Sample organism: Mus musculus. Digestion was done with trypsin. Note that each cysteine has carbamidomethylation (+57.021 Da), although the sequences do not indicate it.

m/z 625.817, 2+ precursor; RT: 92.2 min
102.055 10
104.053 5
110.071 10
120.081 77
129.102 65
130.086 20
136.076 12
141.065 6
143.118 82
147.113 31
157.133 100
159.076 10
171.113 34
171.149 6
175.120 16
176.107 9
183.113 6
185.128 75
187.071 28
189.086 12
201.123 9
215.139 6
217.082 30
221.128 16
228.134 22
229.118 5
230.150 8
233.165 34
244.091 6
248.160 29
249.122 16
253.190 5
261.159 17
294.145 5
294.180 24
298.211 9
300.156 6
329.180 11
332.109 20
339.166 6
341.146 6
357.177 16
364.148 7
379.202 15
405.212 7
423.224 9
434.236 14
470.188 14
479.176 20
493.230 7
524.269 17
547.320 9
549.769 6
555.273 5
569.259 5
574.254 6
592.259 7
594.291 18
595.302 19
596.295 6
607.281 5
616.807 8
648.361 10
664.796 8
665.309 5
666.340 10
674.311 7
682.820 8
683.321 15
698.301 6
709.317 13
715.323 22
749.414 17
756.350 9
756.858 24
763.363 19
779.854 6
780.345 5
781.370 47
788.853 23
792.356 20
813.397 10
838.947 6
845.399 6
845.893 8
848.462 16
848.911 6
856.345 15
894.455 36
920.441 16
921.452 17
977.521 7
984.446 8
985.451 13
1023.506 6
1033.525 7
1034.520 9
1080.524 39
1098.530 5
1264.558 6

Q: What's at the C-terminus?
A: Lysine [K].

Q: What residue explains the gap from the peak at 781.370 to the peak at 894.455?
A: Measured gap 113.085 versus residue mass 113.084: a match to leucine or isoleucine (L/I).

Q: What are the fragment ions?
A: a2 (143.12) | imm(F) (120.08) | y1-H2O (129.10) | y7 (781.37) | y10 (1080.52) | y8 (894.46) | b2 (171.11) | y1 (147.11) | y2 (294.18) | b3 (228.13) | y1-NH3 (130.09) | y7-H2O (763.36) | y5 (595.30) | y4 (524.27) | b4 (357.18) | a4 (329.18) | y6 (666.34) | imm(E) (102.06) | y3 (423.22) | precursor-H2O 2+ (616.81) | y3-H2O (405.21) | y9 (1023.51) | b4-H2O (339.17) | int(LGE) (300.16)

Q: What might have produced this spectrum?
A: GLGEIS[Formyl]AATEFK (90%)

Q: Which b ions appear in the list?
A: b2, b3 and b4.